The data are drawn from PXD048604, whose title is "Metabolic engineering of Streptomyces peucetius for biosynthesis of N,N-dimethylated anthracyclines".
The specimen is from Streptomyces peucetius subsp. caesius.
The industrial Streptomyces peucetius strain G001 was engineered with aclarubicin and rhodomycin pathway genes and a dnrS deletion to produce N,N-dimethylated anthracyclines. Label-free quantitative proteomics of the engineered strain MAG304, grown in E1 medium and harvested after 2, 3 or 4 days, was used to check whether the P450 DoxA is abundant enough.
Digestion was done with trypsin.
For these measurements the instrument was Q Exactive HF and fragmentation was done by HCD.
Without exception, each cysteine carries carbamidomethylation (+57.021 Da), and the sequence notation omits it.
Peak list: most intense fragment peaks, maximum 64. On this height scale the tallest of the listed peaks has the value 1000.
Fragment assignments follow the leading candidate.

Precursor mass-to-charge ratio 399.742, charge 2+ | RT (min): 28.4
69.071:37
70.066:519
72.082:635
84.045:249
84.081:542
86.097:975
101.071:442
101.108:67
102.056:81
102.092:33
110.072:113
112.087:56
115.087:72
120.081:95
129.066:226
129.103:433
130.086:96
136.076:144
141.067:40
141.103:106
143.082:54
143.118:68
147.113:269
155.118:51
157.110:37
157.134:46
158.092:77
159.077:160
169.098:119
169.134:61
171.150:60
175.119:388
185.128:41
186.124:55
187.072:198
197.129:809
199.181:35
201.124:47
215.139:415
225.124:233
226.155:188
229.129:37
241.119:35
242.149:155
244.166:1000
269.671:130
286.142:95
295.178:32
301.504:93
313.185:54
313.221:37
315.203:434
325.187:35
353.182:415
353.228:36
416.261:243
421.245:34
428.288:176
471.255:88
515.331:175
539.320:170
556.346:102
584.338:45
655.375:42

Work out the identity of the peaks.
147.113	y1 +K
244.166	y2 +P
315.203	y3 +A
428.288	y4 +L
556.346	y5 +Q
129.103	y1-H2O
130.086	y1-NH3
226.155	y2-H2O
539.320	y5-NH3
225.124	b2-H2O
353.182	b3-H2O
102.056	a1
215.139	a2
141.103	internal-AP-CO
157.134	internal-LA-CO
169.098	internal-AP
185.128	internal-LA
242.149	internal-IQ
313.185	internal-QLA
70.066	imm(P)
84.045	imm(E-H2O)
84.081	imm(K-NH3)
86.097	imm(L/I)
101.071	imm(Q)
101.108	imm(K)

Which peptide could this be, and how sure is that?
EIQLAPK, secure